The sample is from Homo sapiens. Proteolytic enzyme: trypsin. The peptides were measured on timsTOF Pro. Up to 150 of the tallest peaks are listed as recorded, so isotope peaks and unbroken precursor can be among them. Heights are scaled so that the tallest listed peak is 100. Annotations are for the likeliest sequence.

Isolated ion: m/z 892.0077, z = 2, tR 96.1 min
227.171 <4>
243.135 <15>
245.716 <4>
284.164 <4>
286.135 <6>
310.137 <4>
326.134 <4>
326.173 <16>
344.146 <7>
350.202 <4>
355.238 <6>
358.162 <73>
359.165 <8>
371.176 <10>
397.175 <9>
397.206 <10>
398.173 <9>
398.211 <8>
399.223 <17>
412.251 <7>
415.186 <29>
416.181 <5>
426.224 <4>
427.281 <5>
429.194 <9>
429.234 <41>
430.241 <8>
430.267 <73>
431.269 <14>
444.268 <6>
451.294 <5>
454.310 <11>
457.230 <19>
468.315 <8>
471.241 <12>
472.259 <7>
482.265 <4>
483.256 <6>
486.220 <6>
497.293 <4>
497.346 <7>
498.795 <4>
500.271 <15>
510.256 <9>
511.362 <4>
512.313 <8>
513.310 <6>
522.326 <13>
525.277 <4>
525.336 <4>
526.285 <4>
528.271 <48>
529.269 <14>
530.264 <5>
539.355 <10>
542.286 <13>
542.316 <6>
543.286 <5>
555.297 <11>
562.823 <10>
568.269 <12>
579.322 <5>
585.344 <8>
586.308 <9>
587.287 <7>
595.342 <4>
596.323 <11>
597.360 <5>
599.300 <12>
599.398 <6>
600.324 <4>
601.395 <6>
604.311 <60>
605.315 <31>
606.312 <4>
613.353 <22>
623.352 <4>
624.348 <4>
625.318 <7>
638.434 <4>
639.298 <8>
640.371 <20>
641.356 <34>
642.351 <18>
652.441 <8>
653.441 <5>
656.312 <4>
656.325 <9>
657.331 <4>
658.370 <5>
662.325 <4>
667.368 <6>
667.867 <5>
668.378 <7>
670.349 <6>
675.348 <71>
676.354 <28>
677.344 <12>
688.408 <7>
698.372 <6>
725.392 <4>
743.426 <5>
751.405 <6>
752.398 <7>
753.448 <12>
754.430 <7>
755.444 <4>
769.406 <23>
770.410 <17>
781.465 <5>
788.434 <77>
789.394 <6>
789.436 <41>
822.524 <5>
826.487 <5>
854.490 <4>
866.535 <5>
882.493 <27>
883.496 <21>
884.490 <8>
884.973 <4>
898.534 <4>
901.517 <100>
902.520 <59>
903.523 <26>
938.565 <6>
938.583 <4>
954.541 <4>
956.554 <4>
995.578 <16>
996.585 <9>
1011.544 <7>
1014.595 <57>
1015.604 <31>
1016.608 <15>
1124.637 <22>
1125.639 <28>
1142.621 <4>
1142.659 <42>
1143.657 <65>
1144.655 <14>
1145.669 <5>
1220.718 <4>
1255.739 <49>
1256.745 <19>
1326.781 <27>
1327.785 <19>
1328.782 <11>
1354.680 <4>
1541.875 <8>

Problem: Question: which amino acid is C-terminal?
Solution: Residue: lysine (K).

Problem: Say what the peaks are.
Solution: y4 = 430.267; y5 = 604.311; y6 = 675.348; y7 = 788.434; y8 = 901.517; y9 = 1014.595; y10 = 1142.659; y11 = 1255.739; y12 = 1326.781; b2 = 243.135; b3 = 358.162; b4 = 457.230; b5 = 528.271; b6 = 641.356; b7 = 769.406; b8 = 882.493; b9 = 995.578; y4-H2O = 412.251; y5-H2O = 586.308; y5-NH3 = 587.287; y9-H2O++ = 498.795; y10-H2O = 1124.637; y10-NH3 = 1125.639; y10-H2O++ = 562.823; b5-H2O = 510.256; b7-H2O = 751.405; a4 = 429.234; a5 = 500.271; a6 = 613.353; int EDV-H2O = 326.134; int EDV = 344.146; int C(pam)PV = 371.176; int DVAL = 399.223; int EDVA = 415.186; int LQIL = 468.315; int LLAC(pam) = 472.259; b3 M+1 = 359.165; a4 M+1 = 430.241; y4 M+1 = 431.269; b5 M+1 = 529.269; y5 M+1 = 605.315; y5 M+2 = 606.312; y6 M+1 = 676.354; b7 M+1 = 770.410; y7 M+1 = 789.436; b8 M+1 = 883.496; y8 M+1 = 902.520; y8 M+2 = 903.523; b9 M+1 = 996.585; y9 M+1 = 1015.604; y9 M+2 = 1016.608; y11 M+1 = 1256.745; y12 M+1 = 1327.785; y12 M+2 = 1328.782

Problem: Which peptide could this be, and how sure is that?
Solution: LEDVALQILLAC(pam)PVSK (secure, 99%)

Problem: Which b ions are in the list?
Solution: b2, b3, b4, b5, b6, b7, b8 and b9.

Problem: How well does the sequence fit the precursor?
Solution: The deviation from the calculated m/z of 892.0053 is +2.7 ppm.

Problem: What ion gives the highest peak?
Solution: You are looking at y8 at m/z 901.517, which corresponds to the last 8 residues (LLACPVSK), charge 1+.

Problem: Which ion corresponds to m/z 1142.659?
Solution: For m/z 1142.659, the assignment is y10: the last 10 residues (QILLACPVSK), charge 1+.